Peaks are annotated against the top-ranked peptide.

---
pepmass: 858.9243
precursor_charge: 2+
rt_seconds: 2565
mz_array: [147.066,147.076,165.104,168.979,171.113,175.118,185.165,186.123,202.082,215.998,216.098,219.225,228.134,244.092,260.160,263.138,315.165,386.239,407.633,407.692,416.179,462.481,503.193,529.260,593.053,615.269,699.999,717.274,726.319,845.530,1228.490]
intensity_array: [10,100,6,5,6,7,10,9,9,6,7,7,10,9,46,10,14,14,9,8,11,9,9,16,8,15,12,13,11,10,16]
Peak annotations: 147.08 [y(1)]; 202.08 [int(SN)]; 216.10 [int(SQ)]; 228.13 [int(NI)]; 244.09 [int(DQ)]; 260.16 [y(2)]; 315.17 [b(3)]; 416.18 [int(SNVD)]; 529.26 [b(5)]; 1228.49 [b(12)-NH3]
Call: ISNVDSQGSDQNIVIQ, probability 0.85; none of these, probability 0.15
Elemental formula: C70H117N21O29 | Precursor error: +0.8 ppm | Matched intensity: 55% | Backbone bonds with an ion: 4 of 15 | Protein: G3BP-like protein (MMYC01_209049, A0A175VQY0) | Location: 100-115 | Termini: one end was not made by the enzyme

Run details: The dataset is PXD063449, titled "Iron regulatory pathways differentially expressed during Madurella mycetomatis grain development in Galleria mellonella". This one is from Madurella mycetomatis. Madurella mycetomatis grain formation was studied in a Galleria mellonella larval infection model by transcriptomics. Conditions of this sample: strain: MM55; material: mycelia; treatment: iron limitation; time: 7 days; medium: iron-deplete yeast nitrogen base with glucose and glutamine, pH 6.5; extract: SDS lysate, FASP tryptic digest. The peptides come from proteins digested with trypsin. Instrument: Q Exactive; fragmentation: HCD.